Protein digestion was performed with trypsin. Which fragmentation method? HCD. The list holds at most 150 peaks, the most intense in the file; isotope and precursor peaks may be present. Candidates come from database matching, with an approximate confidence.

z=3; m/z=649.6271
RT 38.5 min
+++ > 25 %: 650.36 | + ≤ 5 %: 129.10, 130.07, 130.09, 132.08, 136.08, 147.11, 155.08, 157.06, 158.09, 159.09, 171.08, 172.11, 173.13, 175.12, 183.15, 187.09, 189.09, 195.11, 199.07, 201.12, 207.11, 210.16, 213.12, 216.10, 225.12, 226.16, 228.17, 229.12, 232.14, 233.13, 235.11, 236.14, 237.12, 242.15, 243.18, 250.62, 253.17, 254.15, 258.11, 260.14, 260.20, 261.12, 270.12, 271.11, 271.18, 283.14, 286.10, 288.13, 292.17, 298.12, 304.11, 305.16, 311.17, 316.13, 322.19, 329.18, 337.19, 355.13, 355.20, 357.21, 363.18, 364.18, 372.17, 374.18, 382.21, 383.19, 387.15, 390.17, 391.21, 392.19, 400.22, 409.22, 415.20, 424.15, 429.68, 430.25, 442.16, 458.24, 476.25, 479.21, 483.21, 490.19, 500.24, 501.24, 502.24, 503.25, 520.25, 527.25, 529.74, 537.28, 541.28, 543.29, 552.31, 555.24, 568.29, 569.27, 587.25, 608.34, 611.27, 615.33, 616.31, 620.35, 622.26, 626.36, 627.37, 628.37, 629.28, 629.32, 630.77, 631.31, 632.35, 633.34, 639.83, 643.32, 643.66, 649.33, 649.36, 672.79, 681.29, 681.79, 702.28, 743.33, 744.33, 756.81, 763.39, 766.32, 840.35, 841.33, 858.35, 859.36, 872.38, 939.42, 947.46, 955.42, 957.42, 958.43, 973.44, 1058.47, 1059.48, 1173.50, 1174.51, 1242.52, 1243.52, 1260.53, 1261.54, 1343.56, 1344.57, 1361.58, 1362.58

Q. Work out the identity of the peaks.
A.
  175.12 y1
  232.14 y2
  363.18 y3
  500.24 y4
  250.62 y4++
  629.28 y5
  743.33 y6
  372.17 y6++
  858.35 y7
  429.68 y7++
  957.42 y8
  479.21 y8++
  1058.47 y9
  529.74 y9++
  1173.50 y10
  587.25 y10++
  1260.53 y11
  630.77 y11++
  1361.58 y12
  681.29 y12++
  172.11 b1
  271.18 b2
  400.22 b3
  158.09 y1-NH3
  483.21 y4-NH3
  611.27 y5-H2O
  840.35 y7-H2O
  841.33 y7-NH3
  1242.52 y11-H2O
  1343.56 y12-H2O
  253.17 b2-H2O
  254.15 b2-NH3
  382.21 b3-H2O
  383.19 b3-NH3
  568.29 b4-H2O
  569.27 b4-NH3
  872.38 b7-NH3
  973.44 b8-NH3
  243.18 a2
  171.08 TS-H2O internal
  173.13 TV-CO internal
  189.09 TS internal
  201.12 TV internal
  229.12 VE internal
  260.14 WT-CO internal
  270.12 WT-H2O internal
  286.10 TSD-H2O internal
  288.13 WT internal
  298.12 EW-H2O internal
  304.11 TSD internal
  316.13 EW internal
  415.20 VEW internal
  490.19 WTSD internal
  159.09 Imm-W
  364.18 y3 isotope
  501.24 y4 isotope
  681.79 y12++ isotope
  744.33 y6 isotope
  859.36 y7 isotope
  958.43 y8 isotope
  1059.48 y9 isotope
  1174.51 y10 isotope
  1243.52 y11-H2O isotope
  1261.54 y11 isotope
  1344.57 y12-H2O isotope
  1362.58 y12 isotope

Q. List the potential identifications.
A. (carb)-KVEWTSDTVDNEHMGR (firm)

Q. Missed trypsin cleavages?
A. Yes, 1; the enzyme did not cut after K1.

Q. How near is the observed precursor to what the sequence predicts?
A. We calculate m/z 649.6269, so the error is +0.3 ppm.